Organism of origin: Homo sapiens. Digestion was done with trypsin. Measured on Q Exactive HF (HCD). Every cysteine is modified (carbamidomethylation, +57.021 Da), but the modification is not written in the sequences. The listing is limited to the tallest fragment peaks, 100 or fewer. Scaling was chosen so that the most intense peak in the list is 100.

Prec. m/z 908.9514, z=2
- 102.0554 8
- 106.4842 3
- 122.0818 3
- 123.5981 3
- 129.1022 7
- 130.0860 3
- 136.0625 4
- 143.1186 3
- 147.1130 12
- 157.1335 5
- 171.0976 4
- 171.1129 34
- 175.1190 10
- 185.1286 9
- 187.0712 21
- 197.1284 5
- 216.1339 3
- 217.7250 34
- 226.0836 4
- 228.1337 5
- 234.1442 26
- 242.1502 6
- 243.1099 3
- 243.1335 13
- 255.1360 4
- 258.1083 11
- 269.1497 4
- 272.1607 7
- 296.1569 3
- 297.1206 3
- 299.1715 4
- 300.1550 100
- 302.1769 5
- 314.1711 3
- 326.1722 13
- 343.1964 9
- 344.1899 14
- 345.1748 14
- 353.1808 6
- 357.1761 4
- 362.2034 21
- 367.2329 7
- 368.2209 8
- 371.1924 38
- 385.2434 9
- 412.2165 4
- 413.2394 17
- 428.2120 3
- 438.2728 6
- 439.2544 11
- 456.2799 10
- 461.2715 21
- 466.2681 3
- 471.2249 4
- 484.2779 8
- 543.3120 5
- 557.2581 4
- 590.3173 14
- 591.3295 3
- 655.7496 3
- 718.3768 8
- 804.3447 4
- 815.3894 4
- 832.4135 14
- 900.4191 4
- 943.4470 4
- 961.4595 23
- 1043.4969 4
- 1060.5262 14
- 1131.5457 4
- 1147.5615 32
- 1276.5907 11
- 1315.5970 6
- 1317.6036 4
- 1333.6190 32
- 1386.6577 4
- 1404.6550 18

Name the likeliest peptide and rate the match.
1) LGELAGESVENQEVQSK, probability 0.99

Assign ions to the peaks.
imm(E) = 102.0554; y1-H2O+ = 129.1022; y1-NH3+ = 130.0860; a2+ = 143.1186; y1+ = 147.1130; internal LA-CO = 157.1335; b2+ = 171.1129; internal LA = 185.1286; internal GE = 187.0712; y2-H2O+ = 216.1339; internal VQ = 228.1337; y2+ = 234.1442; internal LAG = 242.1502; internal NQ = 243.1099; internal EL = 243.1335; internal QE = 258.1083; a3+ = 272.1607; b3+ = 300.1550; internal ELA = 314.1711; y3-H2O+ = 344.1899; y3-NH3+ = 345.1748; internal QEV = 357.1761; y3+ = 362.2034; internal GELA = 371.1924; a4+ = 385.2434; b4+ = 413.2394; a5+ = 456.2799; y4+ = 461.2715; b5-H2O+ = 466.2681; b5+ = 484.2779; y5+ = 590.3173; y6+ = 718.3768; y7-NH3+ = 815.3894; y7+ = 832.4135; y8-H2O+ = 943.4470; y8+ = 961.4595; y9-NH3+ = 1043.4969; y9+ = 1060.5262; y10+ = 1147.5615; y11+ = 1276.5907; y12-H2O+ = 1315.5970; y12+ = 1333.6190; y13-H2O+ = 1386.6577; y13+ = 1404.6550

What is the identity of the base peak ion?
m/z 300.1550 is due to b3+, that is, the first 3 residues (LGE), charge 1+.

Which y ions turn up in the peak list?
y1, y2, y3, y4, y5, y6, y7, y8, y9, y10, y11, y12 and y13.